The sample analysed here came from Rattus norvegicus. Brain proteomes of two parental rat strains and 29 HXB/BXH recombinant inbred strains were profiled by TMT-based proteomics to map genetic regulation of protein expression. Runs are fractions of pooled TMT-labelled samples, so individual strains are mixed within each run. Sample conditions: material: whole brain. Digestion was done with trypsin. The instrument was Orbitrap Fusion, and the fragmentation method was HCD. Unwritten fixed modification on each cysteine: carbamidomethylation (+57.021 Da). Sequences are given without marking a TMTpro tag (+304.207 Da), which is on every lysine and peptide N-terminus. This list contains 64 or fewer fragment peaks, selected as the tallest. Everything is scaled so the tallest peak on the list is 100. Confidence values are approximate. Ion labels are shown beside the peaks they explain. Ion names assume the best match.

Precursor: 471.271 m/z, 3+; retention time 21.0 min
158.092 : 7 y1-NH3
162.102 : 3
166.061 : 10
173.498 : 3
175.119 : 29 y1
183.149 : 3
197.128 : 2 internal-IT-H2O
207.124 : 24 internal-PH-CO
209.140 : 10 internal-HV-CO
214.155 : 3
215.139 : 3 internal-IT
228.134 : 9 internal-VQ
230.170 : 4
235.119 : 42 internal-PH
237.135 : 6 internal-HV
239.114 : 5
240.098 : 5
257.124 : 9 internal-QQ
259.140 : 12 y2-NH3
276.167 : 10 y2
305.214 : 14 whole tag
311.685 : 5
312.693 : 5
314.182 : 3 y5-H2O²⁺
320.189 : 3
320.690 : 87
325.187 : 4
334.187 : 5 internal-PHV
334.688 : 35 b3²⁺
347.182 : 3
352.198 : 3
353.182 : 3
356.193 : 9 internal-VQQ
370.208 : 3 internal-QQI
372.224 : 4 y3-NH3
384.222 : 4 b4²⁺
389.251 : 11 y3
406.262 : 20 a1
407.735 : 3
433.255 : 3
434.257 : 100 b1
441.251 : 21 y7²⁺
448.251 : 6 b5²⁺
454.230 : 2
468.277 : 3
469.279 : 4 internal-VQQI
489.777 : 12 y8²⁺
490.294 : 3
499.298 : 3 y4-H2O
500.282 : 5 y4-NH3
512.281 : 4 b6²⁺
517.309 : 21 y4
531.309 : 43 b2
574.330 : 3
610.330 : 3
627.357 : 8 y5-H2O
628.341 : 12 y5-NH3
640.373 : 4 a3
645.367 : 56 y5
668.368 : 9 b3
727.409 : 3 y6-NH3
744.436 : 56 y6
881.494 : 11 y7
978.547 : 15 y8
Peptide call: EPHVQQITR
Conf.: 0.99
Modified residues: only the fixed ones
Formula: C55[13C]7H103N17[15N]2O18
Calculated mass: 1410.7904 Da
Cleavages seen: 8 of 8
From protein: Peroxynitrite isomerase THAP4 (Thap4, Q642B6)
Position in protein: 525-533
Species: Rattus norvegicus
Precursor neutral mass: 1410.791 Da
Order not fixed by the main ion series: none